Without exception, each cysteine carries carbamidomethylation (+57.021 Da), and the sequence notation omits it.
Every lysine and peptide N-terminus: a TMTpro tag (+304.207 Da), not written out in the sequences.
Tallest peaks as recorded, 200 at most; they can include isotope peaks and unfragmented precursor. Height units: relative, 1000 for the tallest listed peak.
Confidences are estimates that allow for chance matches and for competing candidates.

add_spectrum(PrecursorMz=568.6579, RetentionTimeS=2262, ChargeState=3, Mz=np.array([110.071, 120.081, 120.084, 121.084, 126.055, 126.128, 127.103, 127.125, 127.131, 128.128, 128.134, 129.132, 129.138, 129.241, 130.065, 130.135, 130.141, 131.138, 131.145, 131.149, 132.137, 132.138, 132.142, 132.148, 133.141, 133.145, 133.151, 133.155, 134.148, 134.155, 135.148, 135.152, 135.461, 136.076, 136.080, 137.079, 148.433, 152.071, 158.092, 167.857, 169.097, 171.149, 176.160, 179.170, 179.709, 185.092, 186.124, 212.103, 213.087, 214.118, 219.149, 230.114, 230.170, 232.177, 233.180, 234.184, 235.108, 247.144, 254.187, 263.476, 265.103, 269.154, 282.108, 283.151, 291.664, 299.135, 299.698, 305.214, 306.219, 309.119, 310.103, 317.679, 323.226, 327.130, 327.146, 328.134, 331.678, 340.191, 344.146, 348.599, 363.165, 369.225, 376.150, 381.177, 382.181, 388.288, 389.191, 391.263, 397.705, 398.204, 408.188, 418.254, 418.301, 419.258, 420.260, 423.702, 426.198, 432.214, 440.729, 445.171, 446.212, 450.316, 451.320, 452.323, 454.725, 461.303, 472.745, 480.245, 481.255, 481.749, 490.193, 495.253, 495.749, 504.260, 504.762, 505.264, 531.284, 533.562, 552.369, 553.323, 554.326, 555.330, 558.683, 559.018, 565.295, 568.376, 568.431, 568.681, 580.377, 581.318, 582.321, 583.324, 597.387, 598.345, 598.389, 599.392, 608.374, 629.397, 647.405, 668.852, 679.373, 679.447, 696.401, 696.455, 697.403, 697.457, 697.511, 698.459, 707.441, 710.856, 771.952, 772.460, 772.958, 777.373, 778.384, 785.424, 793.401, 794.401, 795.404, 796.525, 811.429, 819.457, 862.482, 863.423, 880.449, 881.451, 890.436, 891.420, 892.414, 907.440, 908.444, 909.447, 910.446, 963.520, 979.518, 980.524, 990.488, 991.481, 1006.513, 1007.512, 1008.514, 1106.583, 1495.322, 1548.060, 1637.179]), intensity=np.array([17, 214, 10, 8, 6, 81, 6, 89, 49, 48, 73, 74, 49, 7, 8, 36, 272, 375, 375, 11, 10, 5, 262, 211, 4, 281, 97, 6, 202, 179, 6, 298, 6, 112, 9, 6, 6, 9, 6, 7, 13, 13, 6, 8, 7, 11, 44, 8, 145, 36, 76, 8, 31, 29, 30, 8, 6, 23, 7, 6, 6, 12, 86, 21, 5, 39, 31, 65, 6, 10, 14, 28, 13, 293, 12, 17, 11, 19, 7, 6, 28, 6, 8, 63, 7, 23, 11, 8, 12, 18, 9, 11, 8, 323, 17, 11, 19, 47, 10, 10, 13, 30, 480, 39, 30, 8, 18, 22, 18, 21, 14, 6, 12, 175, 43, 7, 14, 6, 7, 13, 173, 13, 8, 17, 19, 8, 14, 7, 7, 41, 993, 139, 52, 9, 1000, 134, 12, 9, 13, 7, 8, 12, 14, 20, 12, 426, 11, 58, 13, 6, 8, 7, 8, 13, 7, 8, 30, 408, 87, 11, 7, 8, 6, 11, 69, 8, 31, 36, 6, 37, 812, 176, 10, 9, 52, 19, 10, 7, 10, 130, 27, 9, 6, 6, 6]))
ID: NYPDNVVFK (prob. 99%)
Elemental formula: C67[13C]14H124N14[15N]4O21 | Calculated mass: 1702.9540 Da | Precursor error: -1.2 ppm | Matched intensity: 85% | Cleavages seen: 8 of 8 | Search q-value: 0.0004 | Measured neutral mass: 1702.952 Da | Termini: one end was not made by the enzyme | Residues whose order the peaks leave open: none
Peaks accounted for:
598.39,y2
582.32,b2
908.44,b5
451.32,y1
697.46,y3
794.40,b4
131.14,tag reporter
131.15,tag reporter
419.26,b1
135.15,tag reporter
327.13,int. PDN
133.15,tag reporter
130.14,tag reporter
132.14,tag reporter
120.08,imm(F)
132.15,tag reporter
134.15,tag reporter
134.16,tag reporter
909.45,b5 13C
554.33,a2
213.09,int. PD
583.32,b2 13C
599.39,y2 13C
1007.51,b6
136.08,imm(Y)
133.15,tag reporter
127.13,tag reporter
795.40,b4 13C
126.13,tag reporter
219.15,int. VF-CO
129.13,tag reporter
128.13,tag reporter
880.45,a5
305.21,whole tag
698.46,y3 13C
979.52,a6
127.13,tag reporter
129.14,tag reporter
128.13,tag reporter
186.12,int. NV-CO
452.32,y1 13C
891.42,b5-NH3
130.14,tag reporter
214.12,int. NV
299.70,y2++
890.44,b5-H2O
1008.51,b6 13C
247.14,int. VF
565.30,b2-NH3
980.52,a6 13C
426.20,int. PDNV
328.13,int. PDN 13C
420.26,b1 13C
490.19,int. YPDN
777.37,b4-NH3
555.33,a2 13C
679.45,y3-H2O
185.09,int. PD-CO
796.53,y4
131.15,tag reporter
910.45,b5 13C2
132.14,tag reporter
990.49,b6-NH3
1106.58,b7
679.37,b3
391.26,a1
376.15,int. YPD
881.45,a5 13C
121.08,imm(F) 13C
580.38,y2-H2O
133.16,tag reporter
306.22,whole tag 13C
137.08,imm(Y) 13C
135.15,tag reporter
132.14,tag reporter
133.14,tag reporter

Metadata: Source species: Mus musculus. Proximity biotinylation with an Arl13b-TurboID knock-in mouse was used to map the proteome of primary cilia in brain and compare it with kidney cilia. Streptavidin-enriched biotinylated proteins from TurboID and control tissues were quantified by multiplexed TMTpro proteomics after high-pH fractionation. Sample details: extract: streptavidin-enriched biotinylated proteins; fraction: fraction 6. The proteins underwent trypsin digestion. MS/MS fragmentation: HCD.